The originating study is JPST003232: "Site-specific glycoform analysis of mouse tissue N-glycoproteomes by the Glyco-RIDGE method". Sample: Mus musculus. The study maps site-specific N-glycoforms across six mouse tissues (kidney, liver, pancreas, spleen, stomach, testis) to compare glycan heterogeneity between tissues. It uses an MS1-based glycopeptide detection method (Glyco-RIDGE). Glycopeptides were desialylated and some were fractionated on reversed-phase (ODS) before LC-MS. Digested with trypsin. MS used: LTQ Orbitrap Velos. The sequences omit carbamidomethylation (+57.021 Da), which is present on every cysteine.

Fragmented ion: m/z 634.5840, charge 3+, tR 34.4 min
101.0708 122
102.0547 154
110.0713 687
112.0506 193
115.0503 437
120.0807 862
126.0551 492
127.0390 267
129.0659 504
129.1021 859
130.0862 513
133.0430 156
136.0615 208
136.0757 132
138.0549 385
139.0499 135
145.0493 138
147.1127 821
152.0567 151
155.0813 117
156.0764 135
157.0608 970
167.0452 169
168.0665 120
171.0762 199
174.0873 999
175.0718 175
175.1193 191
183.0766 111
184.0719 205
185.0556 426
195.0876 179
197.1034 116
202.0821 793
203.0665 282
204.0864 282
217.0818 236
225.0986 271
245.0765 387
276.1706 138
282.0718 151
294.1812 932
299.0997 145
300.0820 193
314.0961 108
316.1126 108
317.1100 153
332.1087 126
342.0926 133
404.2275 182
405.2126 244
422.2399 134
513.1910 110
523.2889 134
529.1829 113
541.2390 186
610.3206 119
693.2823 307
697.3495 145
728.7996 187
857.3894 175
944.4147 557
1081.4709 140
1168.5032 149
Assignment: NSDEAGCSHSCSSTQFK (confident)
Modified residues: only the fixed ones; Formula: C73H112N24O32S2; Theoretical neutral mass: 1900.7316 Da; Precursor error: -0.7 ppm; Bonds covered: 14 of 16; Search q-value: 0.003; Source protein: Prolow-density lipoprotein receptor-related protein 1 (Lrp1, Q91ZX7); Position in protein: 1006-1022; Cleavage: one end was not made by the enzyme; Order not fixed by the main ion series: N1-S2, G6-C7
Peaks accounted for:
101.0708 122 imm(Q)
102.0547 154 imm(E)
110.0713 687 imm(H)
112.0506 193 unknown
115.0503 437 unknown
120.0807 862 imm(F)
126.0551 492 unknown
127.0390 267 unknown
129.0659 504 int(AG)
129.1021 859 y1-H2O+
130.0862 513 y1-NH3+
133.0430 156 imm(C(cam))
136.0615 208 unknown
136.0757 132 unknown
138.0549 385 unknown
139.0499 135 unknown
145.0493 138 unknown
147.1127 821 y1+
152.0567 151 unknown
155.0813 117 unknown
156.0764 135 unknown
157.0608 970 int(SS-H2O)
167.0452 169 unknown
168.0665 120 unknown
171.0762 199 unknown
174.0873 999 a2+
175.0718 175 int(SS)
175.1193 191 unknown
183.0766 111 unknown
184.0719 205 b2-H2O+
185.0556 426 b2-NH3+
195.0876 179 unknown
197.1034 116 int(SH-CO)
202.0821 793 b2+
203.0665 282 int(SD)
204.0864 282 unknown
217.0818 236 int(DE-CO)
225.0986 271 int(SH)
245.0765 387 int(DE)
276.1706 138 y2-H2O+
282.0718 151 unknown
294.1812 932 y2+
299.0997 145 b3-H2O+
300.0820 193 b3-NH3+
314.0961 108 int(SDE-H2O)
316.1126 108 int(DEA)
317.1100 153 b3+
332.1087 126 int(SDE)
342.0926 133 unknown
404.2275 182 y3-H2O+
405.2126 244 y3-NH3+
422.2399 134 y3+
513.1910 110 unknown
523.2889 134 y4+
529.1829 113 unknown
541.2390 186 y9++
610.3206 119 y5+
693.2823 307 y12++
697.3495 145 y6+
728.7996 187 y13++
857.3894 175 y7+
944.4147 557 y8+
1081.4709 140 y9+
1168.5032 149 y10+